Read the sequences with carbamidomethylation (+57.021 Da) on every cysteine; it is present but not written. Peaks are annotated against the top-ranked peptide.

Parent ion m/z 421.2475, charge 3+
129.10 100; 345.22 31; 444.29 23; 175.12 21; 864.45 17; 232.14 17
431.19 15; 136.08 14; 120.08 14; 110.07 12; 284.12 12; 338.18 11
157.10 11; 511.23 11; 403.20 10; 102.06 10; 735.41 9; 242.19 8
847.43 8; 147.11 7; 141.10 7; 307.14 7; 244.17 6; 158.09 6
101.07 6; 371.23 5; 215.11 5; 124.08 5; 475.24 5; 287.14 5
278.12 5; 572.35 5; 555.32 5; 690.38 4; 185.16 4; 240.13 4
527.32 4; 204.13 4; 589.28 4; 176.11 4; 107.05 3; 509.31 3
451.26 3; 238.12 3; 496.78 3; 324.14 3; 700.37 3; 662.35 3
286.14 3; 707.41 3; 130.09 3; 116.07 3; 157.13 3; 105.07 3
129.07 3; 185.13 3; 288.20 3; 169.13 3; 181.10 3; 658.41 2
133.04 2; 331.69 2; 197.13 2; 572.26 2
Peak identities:
175.12	y_1 +R
232.14	y_2 +G
345.22	y_3 +I
444.29	y_4 +V
572.35	y_5 +Q
735.41	y_6 +Y
864.45	y_7 +E
496.78	y_8^2 +K
157.10	b_2 +GV
527.32	b_5 +LKE
690.38	b_6 +Y
158.09	y_1-17
215.11	y_2-17
555.32	y_5-17
847.43	y_7-17
509.31	b_5-18
129.10	a_2
242.19	a_3
371.23	internal-LKE
101.07	Imm-Q
102.06	Imm-E
136.08	Imm-Y
Best match: GVLKEYQVIGR 99%
Monoisotopic mass: 1260.7190 Da; Error: +1.3 ppm; Cleavages seen: 9 of 10; Protein match: 60S ribosomal protein L18a (AaeL_AAEL006785, A0A1S4FEM4); Location: 5-15; Protein's organism: Aedes aegypti; Observed mass: 1260.721 Da; Residues whose order the peaks leave open: G1-V2

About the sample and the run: The study's record names Aedes aegypti and Dengue virus. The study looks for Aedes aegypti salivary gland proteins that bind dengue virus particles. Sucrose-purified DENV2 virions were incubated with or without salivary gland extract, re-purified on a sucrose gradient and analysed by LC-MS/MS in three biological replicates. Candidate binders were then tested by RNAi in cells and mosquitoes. Digested with trypsin.